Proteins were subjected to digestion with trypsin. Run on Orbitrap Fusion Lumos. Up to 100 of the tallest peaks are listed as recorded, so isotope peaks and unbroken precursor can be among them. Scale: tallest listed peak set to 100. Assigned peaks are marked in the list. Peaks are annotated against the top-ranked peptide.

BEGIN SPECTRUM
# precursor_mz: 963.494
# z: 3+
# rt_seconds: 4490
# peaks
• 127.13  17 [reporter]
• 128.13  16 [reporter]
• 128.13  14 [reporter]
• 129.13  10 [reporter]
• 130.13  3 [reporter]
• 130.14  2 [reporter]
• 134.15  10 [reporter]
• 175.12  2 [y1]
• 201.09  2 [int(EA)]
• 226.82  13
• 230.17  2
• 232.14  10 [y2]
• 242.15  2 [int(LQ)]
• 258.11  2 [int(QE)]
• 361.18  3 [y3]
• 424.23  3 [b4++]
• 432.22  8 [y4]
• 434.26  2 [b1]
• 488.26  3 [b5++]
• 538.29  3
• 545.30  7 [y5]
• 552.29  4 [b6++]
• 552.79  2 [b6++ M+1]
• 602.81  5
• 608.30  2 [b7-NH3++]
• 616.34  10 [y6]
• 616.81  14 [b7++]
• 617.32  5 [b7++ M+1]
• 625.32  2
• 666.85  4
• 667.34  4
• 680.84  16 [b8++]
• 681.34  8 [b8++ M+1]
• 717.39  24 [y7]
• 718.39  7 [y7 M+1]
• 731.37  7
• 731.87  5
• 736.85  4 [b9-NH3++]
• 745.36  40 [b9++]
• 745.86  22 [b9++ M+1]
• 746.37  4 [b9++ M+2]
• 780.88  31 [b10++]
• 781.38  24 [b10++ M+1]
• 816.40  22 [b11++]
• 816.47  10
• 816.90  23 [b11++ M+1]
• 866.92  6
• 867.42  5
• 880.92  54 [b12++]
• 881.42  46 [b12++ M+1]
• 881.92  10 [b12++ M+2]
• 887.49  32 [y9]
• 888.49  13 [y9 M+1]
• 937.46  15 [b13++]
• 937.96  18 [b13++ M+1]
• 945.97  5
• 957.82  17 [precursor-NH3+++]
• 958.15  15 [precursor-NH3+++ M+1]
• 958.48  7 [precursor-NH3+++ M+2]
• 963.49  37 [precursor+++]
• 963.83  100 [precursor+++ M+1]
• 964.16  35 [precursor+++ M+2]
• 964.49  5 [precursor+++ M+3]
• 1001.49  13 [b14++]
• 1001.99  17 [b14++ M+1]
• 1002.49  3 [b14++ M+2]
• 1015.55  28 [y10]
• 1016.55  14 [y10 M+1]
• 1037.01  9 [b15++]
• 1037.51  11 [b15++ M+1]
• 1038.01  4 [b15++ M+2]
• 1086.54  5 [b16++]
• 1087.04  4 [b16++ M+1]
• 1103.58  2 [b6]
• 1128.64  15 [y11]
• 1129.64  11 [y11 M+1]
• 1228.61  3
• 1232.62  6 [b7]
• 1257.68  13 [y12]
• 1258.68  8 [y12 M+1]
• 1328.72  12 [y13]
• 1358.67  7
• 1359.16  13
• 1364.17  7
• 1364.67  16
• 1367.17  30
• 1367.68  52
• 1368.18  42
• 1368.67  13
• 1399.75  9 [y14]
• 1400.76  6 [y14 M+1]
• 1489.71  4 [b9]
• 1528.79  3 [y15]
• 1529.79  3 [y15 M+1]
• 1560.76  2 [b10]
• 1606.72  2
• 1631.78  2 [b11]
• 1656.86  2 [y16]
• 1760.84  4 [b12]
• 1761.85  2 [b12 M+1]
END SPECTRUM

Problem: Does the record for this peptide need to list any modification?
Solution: Yes. Modification list: a TMTpro tag on the N-terminus.

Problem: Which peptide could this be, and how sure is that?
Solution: [TMTpro]-ERQEQQEQEAAELQAVTAIAEGR - 99%

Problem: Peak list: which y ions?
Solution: y1, y2, y3, y4, y5, y6, y7, y9, y10, y11, y12, y13, y14, y15 and y16.

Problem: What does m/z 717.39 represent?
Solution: m/z: 717.39 | Ion: y7 | Description: the last 7 residues (TAIAEGR), charge 1+

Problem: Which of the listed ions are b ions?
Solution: b1, b4, b5, b6, b7, b8, b9, b10, b11, b12, b13, b14, b15 and b16.